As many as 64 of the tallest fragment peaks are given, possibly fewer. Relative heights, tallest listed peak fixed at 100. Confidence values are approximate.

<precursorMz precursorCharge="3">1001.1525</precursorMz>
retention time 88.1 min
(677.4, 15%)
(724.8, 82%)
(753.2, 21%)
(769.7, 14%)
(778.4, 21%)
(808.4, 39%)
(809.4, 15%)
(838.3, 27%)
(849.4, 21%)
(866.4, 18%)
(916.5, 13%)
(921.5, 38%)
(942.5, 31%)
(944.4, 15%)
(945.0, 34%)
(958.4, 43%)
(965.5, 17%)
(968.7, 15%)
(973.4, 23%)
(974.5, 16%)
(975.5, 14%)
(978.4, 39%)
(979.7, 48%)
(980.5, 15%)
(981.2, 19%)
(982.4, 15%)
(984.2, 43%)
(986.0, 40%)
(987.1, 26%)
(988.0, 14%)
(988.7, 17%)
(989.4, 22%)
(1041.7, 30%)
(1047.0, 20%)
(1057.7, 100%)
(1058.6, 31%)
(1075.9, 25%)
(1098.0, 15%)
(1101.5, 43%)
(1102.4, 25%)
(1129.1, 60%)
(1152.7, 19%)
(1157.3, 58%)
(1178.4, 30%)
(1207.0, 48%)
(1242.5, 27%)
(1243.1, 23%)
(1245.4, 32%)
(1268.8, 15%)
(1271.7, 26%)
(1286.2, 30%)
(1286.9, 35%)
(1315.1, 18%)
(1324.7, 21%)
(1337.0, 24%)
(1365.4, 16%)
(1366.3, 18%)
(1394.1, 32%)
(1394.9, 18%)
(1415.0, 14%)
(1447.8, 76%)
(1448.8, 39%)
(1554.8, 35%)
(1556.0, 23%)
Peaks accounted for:
  808.4 y8
  921.5 y9
  1447.8 y14
  724.8 y14²⁺
  838.3 y16²⁺
  916.5 y18²⁺
  973.4 y19²⁺
  1047.0 y20²⁺
  1178.4 y22²⁺
  1243.1 y23²⁺
  1286.2 y24²⁺
  1337.0 y25²⁺
  1394.1 y26²⁺
  1554.8 b14
  1098.0 b20²⁺
  1268.8 b24²⁺
  809.4 y8 iso1
  1448.8 y14 iso1
  1556.0 b14 iso1
Top candidate: (cam)-ASNTSEVYFDGVKVPSENVLGEVGDGFK
Probability correct: 20%
Close rivals: ASNTSEVYFDGVK(cam)VPSENVLGEVGDGFK, probability 15%; something unlisted, probability 65%
These differ only in where the modification sits.
Measured neutral mass: 3000.436 Da

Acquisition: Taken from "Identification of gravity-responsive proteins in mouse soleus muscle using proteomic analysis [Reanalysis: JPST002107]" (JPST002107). The sample under study is from Mus musculus. Conditions of this sample: strain: C57BL/6J; material: soleus muscle; treatment: hypergravity. Digestion protease: trypsin. The instrument was LTQ Orbitrap Elite. Fragment tolerance: 0.5 m/z.